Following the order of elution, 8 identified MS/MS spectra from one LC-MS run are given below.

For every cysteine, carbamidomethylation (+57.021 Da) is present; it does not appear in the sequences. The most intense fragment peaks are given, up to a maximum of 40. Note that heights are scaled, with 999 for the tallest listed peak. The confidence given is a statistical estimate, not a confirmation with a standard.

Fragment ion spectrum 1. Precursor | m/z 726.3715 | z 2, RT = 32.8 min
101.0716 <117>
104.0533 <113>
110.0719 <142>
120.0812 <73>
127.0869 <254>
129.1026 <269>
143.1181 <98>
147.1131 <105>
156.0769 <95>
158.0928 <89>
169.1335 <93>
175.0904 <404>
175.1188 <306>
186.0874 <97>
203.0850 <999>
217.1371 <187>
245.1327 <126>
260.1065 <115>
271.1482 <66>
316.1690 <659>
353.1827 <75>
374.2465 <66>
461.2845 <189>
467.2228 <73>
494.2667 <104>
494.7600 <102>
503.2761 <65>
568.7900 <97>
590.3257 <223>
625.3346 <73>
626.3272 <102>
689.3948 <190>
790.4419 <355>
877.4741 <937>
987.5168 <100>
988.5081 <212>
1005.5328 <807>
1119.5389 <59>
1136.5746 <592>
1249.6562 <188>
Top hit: AMLMQSTVESAKR
Confidence: 99%
Calculated monoisotopic mass: 1450.7272 Da | Explained intensity: 81%
Assignments: {"immonium Q": 101.0716, "immonium M": 104.0533, "y1-NH3": 158.0928, "a2": 175.0904, "y1": 175.1188, "b2": 203.0850, "internal ML-CO": 217.1371, "internal ML": 245.1327, "internal MQ": 260.1065, "b3": 316.1690, "y4": 461.2845, "y9-H2O++": 494.2667, "y9-NH3++": 494.7600, "y10++": 568.7900, "y5": 590.3257, "y11++": 625.3346, "y6": 689.3948, "y7": 790.4419, "y8": 877.4741, "y9-H2O": 987.5168, "y9-NH3": 988.5081, "y9": 1005.5328, "y10-NH3": 1119.5389, "y10": 1136.5746, "y11": 1249.6562}

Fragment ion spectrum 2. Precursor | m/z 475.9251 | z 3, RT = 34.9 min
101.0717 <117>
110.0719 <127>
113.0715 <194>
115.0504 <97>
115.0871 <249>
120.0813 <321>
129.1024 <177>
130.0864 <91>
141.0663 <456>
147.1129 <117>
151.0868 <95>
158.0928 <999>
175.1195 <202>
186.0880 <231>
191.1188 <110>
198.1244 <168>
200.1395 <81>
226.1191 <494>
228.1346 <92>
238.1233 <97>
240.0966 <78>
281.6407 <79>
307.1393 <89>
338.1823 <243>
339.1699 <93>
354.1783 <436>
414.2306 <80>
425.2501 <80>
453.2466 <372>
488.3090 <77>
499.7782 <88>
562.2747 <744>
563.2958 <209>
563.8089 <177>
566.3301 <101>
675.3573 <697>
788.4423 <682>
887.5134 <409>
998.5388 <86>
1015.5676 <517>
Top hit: NAPQQVIISHYR
Confidence: 99%
Calculated monoisotopic mass: 1424.7524 Da | Explained intensity: 74%
Assignments: {"immonium Q": 101.0717, "immonium H": 110.0719, "a2": 158.0928, "y1": 175.1195, "b2": 186.0880, "internal PQ-CO": 198.1244, "internal QV-CO": 200.1395, "internal PQ": 226.1191, "internal QV": 228.1346, "y3++": 238.1233, "y4++": 281.6407, "y2": 338.1823, "internal PQQ": 354.1783, "y10+++": 414.2306, "internal PQQV": 453.2466, "y8-NH3++": 499.7782, "y4": 562.2747, "y9-NH3++": 563.8089, "internal PQQVI": 566.3301, "y5": 675.3573, "y6": 788.4423, "y7": 887.5134, "y8-NH3": 998.5388, "y8": 1015.5676}

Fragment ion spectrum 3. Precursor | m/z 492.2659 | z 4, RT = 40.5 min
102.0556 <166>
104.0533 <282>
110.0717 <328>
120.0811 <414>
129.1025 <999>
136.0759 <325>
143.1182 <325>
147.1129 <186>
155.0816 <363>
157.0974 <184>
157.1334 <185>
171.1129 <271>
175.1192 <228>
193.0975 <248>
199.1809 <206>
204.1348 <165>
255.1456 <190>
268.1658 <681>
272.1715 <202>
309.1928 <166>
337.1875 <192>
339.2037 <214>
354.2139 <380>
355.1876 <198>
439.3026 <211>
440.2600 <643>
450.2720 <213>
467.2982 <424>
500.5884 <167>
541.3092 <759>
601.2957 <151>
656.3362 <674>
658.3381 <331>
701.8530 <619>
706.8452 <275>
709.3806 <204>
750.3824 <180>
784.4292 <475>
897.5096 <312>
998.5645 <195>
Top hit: KAPGIPSGMETLKDTPAPR
Confidence: 99%
Calculated monoisotopic mass: 1965.0353 Da | Explained intensity: 67%
Assignments: {"immonium E": 102.0556, "immonium M": 104.0533, "internal GI-CO": 143.1182, "internal PG": 155.0816, "internal GI": 171.1129, "y1": 175.1192, "y2-NH3": 255.1456, "internal PGI": 268.1658, "y2": 272.1715, "b4-NH3": 337.1875, "internal APGI": 339.2037, "b4": 354.2139, "a5": 439.3026, "y4": 440.2600, "b5-NH3": 450.2720, "b5": 467.2982, "y14+++": 500.5884, "y5": 541.3092, "y6": 656.3362, "y12++": 658.3381, "y13++": 701.8530, "y14++": 750.3824, "y7": 784.4292, "y8": 897.5096, "y9": 998.5645}

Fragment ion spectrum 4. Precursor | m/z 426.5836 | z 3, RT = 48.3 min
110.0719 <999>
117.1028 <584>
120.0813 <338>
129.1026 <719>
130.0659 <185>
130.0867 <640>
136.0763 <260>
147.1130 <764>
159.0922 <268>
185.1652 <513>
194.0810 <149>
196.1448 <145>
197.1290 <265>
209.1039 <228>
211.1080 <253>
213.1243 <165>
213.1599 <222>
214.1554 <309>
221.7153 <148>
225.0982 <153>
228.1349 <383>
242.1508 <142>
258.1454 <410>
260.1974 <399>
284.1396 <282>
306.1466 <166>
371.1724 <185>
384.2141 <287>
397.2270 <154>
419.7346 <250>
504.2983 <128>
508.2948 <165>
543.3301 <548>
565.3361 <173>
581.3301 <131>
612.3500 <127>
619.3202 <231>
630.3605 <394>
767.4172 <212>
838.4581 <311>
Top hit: VQLVAHSPWLK
Confidence: 99%
Calculated monoisotopic mass: 1276.7292 Da | Explained intensity: 72%
Assignments: {"immonium H": 110.0719, "y1-H2O": 129.1026, "y1-NH3": 130.0867, "y1": 147.1130, "immonium W": 159.0922, "internal LV-CO": 185.1652, "internal AH": 209.1039, "b2-NH3": 211.1080, "internal LV": 213.1599, "internal QL-CO": 214.1554, "internal HS": 225.0982, "b2": 228.1349, "internal QL": 242.1508, "y2": 260.1974, "internal PW": 284.1396, "internal SPW": 371.1724, "y6++": 384.2141, "internal PWL": 397.2270, "y7++": 419.7346, "y4": 543.3301, "y10-NH3++": 581.3301, "y5-H2O": 612.3500, "y5": 630.3605, "y6": 767.4172, "y7": 838.4581}

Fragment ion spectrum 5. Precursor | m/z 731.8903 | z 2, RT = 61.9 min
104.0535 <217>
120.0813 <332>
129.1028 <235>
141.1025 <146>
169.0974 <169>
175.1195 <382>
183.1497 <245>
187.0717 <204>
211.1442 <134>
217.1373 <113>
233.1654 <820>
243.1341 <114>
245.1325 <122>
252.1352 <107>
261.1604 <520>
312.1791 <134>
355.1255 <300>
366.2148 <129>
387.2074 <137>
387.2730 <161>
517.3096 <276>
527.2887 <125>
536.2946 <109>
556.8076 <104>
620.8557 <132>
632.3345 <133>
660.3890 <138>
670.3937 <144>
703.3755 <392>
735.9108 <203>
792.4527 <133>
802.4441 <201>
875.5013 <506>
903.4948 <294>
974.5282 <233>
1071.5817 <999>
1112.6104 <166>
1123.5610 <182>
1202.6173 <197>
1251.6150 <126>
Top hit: FIMPATVADATAVR
Confidence: 99%
Calculated monoisotopic mass: 1461.7650 Da | Explained intensity: 63%
Assignments: {"immonium M": 104.0535, "immonium F": 120.0813, "internal PA-CO": 141.1025, "internal PA": 169.0974, "y1": 175.1195, "internal AD": 187.0717, "internal IM-CO": 217.1373, "a2": 233.1654, "internal IM": 245.1325, "b2": 261.1604, "y5": 517.3096, "y11-H2O++": 527.2887, "y11++": 536.2946, "y6": 632.3345, "y7": 703.3755, "y8": 802.4441, "y9": 903.4948, "y10": 974.5282, "y11": 1071.5817, "y12": 1202.6173}

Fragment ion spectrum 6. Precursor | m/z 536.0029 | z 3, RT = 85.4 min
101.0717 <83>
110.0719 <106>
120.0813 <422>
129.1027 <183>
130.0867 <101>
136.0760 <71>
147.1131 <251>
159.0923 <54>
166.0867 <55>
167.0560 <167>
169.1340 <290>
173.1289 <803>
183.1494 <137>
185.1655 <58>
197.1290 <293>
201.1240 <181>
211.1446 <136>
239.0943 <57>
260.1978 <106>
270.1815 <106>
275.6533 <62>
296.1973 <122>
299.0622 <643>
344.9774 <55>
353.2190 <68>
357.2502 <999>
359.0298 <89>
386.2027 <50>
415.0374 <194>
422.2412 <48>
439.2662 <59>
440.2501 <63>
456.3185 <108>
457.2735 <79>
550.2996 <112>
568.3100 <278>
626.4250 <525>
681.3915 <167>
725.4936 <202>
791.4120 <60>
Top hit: SLPVVGSQLVGLVPLK
Confidence: 90%
Calculated monoisotopic mass: 1604.9865 Da | Explained intensity: 67%
Assignments: {"immonium Q": 101.0717, "y1-H2O": 129.1027, "y1-NH3": 130.0867, "y1": 147.1131, "internal PV-CO": 169.1340, "a2": 173.1289, "internal LP-CO": 183.1494, "internal PV": 197.1290, "b2": 201.1240, "internal LP": 211.1446, "y2": 260.1978, "a3": 270.1815, "internal PVV": 296.1973, "internal PVVG": 353.2190, "y3": 357.2502, "internal GSQL": 386.2027, "internal PVVGS": 440.2501, "y4": 456.3185, "internal PVVGSQ": 568.3100, "y6": 626.4250, "y7": 725.4936}

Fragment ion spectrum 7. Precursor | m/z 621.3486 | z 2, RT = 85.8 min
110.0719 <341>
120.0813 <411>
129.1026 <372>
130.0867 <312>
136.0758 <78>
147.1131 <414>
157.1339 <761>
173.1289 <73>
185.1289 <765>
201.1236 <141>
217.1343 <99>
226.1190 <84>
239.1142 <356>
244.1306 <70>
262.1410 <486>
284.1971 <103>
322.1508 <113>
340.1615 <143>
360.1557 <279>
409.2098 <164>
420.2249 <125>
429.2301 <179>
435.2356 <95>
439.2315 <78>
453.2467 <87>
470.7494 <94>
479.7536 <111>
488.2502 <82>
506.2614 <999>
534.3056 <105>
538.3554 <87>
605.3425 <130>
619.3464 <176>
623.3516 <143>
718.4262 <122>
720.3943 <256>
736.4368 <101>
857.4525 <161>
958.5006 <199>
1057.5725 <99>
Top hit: ALVTHTLPFDK
Confidence: 99%
Calculated monoisotopic mass: 1240.6816 Da | Explained intensity: 94%
Assignments: {"immonium H": 110.0719, "immonium F": 120.0813, "y1-H2O": 129.1026, "y1-NH3": 130.0867, "y1": 147.1131, "a2": 157.1339, "internal VT-CO": 173.1289, "b2": 185.1289, "internal VT": 201.1236, "internal TH": 239.1142, "y2-H2O": 244.1306, "y2": 262.1410, "b3": 284.1971, "internal THT-H2O": 322.1508, "internal THT": 340.1615, "internal PFD": 360.1557, "y3": 409.2098, "y7-H2O++": 420.2249, "y7++": 429.2301, "internal VTHT": 439.2315, "internal THTL": 453.2467, "y8-H2O++": 470.7494, "y8++": 479.7536, "y4-H2O": 488.2502, "y4": 506.2614, "b6-H2O": 605.3425, "y5": 619.3464, "b6": 623.3516, "b7-H2O": 718.4262, "y6": 720.3943, "b7": 736.4368, "y7": 857.4525, "y8": 958.5006, "y9": 1057.5725}

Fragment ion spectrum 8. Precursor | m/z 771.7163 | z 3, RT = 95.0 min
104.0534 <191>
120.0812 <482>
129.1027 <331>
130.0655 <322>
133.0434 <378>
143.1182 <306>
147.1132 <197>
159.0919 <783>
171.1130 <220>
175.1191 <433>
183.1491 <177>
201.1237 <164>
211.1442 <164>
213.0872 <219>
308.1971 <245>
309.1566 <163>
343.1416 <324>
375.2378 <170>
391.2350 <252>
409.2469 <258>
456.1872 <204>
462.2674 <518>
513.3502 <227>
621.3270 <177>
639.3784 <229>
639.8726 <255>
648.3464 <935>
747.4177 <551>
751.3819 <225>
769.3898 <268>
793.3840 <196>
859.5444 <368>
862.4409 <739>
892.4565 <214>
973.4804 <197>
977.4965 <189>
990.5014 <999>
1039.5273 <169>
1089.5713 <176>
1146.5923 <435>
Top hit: ISCPPLTPDWGVQDVWSSLR
Confidence: 99%
Calculated monoisotopic mass: 2312.1260 Da | Explained intensity: 67%
Assignments: {"immonium C(cam)": 133.0434, "immonium W": 159.0919, "y1": 175.1191, "internal PL-CO": 183.1491, "b2": 201.1237, "internal PL": 211.1442, "internal PD": 213.0872, "internal PPL": 308.1971, "b3-H2O": 343.1416, "y3": 375.2378, "internal PPLT": 409.2469, "internal PDWG": 456.1872, "y4": 462.2674, "internal PPLTPD": 621.3270, "y5": 648.3464, "y6": 747.4177, "b7-H2O": 751.3819, "b7": 769.3898, "y7": 862.4409, "y8-NH3": 973.4804, "y8": 990.5014, "y9": 1089.5713, "y10": 1146.5923}

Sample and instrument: Organism of origin: Homo sapiens. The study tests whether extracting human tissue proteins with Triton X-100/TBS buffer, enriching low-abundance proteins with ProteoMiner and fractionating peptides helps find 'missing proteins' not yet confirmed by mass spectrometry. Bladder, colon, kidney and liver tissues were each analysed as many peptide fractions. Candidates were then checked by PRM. Sample conditions: material: liver tissue; method: LC-MS/MS, Q Exactive HF. Which fragmentation method? HCD.